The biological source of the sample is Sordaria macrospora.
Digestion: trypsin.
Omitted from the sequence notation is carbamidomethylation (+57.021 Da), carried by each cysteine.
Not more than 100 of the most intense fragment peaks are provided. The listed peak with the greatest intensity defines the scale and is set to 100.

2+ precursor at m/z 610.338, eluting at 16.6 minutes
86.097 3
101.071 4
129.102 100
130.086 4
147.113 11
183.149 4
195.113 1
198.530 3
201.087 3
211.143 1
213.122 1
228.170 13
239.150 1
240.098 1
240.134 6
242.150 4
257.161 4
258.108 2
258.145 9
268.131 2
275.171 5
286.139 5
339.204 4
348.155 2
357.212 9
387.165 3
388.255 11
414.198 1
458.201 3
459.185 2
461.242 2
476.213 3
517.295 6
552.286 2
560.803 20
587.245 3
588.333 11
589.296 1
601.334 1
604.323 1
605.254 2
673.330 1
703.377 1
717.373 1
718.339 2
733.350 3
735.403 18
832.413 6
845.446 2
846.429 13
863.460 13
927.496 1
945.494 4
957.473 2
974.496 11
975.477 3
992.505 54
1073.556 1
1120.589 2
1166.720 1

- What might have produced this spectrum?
  VKEQFAELQK [99%]

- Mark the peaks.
  y1-H2O (129.102); y8 (992.505); y9 2+ (560.803); y6 (735.403); b2 (228.170); y7 (863.460); y7-NH3 (846.429); y1 (147.113); y5 (588.333); y3 (388.255); y8-H2O (974.496); y2-NH3 (258.145); b3 (357.212); y4 (517.295); b7 (832.413); y2 (275.171); y1-NH3 (130.086); y2-H2O (257.161); b8 (945.494); b3-H2O (339.204); Q immonium (101.071); int LQ (242.150); y8-NH3 (975.477); int EQFA (476.213); L/I immonium (86.097); int AE (201.087); y7-H2O (845.446); int FAE (348.155); int FAEL (461.242); y9 (1120.589); y9-NH3 2+ (552.286); int EQ (258.108); int EQ-H2O (240.098); b2-NH3 (211.143); b9 (1073.556); b8-H2O (927.496); precursor-H2O 2+ (601.334); b6 (703.377)